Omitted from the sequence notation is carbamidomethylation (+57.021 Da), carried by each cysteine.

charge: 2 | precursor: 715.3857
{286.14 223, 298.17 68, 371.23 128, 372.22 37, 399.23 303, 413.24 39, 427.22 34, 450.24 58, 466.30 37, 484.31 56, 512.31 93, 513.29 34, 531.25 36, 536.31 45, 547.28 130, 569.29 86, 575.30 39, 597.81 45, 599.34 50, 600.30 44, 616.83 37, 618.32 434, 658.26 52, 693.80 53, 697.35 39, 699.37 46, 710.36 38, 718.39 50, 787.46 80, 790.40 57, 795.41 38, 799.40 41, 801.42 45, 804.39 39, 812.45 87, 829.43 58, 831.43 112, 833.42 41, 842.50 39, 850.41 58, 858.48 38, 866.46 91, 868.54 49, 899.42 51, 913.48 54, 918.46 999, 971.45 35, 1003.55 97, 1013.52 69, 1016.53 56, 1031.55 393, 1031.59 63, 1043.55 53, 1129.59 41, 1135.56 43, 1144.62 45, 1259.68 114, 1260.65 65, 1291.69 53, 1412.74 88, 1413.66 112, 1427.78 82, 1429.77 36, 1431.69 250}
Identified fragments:
918.46 y9
618.32 y6
1031.55 y10
399.23 b4
286.14 b3
547.28 y5
371.23 a4
1259.68 y12
831.43 y8
512.31 b5
866.46 b9-NH3
812.45 b8
1013.52 y10-H2O
484.31 a5
599.34 b6
699.37 y7-H2O
1144.62 y11
597.81 b12-NH3^2
600.30 y6-H2O
795.41 b8-NH3
1429.77 precursor
Sequence: AVDLISNVAGDRVT
Est. probability: 99%
Modifications: none | Molecular formula: C60H104N18O22 | Calculated mass: 1428.7573 Da | Precursor error: -0.3 ppm | Explained intensity: 59% | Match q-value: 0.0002 | Order not shown by the fragments: A1-V2, N7-V8, G10-T14

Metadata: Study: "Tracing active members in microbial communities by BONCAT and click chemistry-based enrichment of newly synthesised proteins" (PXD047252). Organisms in this study: Saccharomyces cerevisiae and Escherichia coli str. K-12 substr. W3110. The sample: extract: newly synthesised protein eluate (amino acid-blocked streptavidin beads). Digestion enzyme: trypsin. The spectra were recorded on Bruker Daltonics timsTOF series.